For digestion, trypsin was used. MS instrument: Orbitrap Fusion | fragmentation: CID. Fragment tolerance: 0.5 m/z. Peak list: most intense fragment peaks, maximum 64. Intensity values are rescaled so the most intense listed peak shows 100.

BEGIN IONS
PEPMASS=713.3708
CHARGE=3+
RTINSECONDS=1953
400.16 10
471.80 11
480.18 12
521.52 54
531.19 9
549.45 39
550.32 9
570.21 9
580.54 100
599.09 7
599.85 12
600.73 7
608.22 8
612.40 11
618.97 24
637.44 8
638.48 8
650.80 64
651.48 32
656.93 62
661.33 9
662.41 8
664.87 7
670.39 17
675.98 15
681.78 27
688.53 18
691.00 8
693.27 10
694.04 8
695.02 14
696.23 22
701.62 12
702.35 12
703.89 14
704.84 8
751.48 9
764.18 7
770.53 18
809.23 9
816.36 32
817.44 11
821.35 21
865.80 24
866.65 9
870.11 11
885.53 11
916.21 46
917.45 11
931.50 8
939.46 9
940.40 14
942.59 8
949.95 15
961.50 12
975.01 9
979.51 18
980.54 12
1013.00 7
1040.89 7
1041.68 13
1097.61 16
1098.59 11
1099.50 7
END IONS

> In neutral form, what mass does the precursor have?
Taking the proton mass 1.00728 off the m/z and then multiplying by 3 gives 2137.091 Da.

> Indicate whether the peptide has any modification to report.
The answer is no.

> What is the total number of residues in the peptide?
Number of residues: 19.

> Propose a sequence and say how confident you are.
IGHTVEVQDTPENRGMINK
Confidence in the match: 0.99

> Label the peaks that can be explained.
580.54: y10 2+, 637.44: b6, 656.93: y17 3+, 664.87: b18 3+, 751.48: y13 2+, 816.36: y14 2+, 865.80: y15 2+, 916.21: y16 2+, 939.46: b17 2+, 961.50: y8, 979.51: b9, 980.54: b9 isotope, 1013.00: y18 2+

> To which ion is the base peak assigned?
The annotation at m/z 580.54 is y10 2+, which stands for the last 10 residues (TPENRGMINK), charge 2+.

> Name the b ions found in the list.
b6, b9, b17 and b18.